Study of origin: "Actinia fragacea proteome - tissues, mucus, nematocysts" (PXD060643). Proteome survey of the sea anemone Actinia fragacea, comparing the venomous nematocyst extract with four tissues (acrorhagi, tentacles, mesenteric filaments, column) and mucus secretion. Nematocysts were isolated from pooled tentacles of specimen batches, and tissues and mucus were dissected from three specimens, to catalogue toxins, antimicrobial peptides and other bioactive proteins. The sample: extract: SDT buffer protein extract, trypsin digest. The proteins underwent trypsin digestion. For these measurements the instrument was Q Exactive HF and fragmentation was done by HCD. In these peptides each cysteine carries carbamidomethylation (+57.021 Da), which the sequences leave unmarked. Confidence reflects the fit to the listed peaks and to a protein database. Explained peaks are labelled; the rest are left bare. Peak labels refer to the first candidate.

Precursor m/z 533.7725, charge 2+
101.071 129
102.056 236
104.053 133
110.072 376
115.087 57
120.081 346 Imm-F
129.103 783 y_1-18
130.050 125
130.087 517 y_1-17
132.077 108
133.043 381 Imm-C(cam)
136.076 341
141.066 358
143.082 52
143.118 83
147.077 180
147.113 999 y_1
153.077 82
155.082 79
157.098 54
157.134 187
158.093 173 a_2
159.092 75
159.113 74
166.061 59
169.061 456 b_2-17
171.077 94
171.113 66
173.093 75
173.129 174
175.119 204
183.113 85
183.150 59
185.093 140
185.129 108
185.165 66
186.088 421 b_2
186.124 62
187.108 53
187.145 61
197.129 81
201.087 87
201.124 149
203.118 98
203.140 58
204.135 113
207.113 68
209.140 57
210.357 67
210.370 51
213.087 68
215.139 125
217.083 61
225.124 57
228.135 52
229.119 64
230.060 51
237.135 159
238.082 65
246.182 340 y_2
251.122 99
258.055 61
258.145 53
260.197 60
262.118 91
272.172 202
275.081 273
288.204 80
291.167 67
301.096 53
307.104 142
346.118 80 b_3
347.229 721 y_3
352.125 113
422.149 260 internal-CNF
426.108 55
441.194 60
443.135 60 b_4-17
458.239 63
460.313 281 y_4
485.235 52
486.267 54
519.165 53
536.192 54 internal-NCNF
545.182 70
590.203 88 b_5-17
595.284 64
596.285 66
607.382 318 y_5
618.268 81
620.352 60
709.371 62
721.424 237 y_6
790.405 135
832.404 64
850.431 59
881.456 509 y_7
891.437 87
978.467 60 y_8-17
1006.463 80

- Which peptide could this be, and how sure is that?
  ANCNFITVK [confident, 99%]

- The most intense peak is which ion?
  What appears at m/z 147.113 is y_1, namely the last residue (K), charge 1+.

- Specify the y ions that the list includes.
  y1, y2, y3, y4, y5, y6 and y7.

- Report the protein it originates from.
  Chymotrypsin-C-like (LOC116305895, A0A6P8J215, Actinia tenebrosa), residues 302 to 310.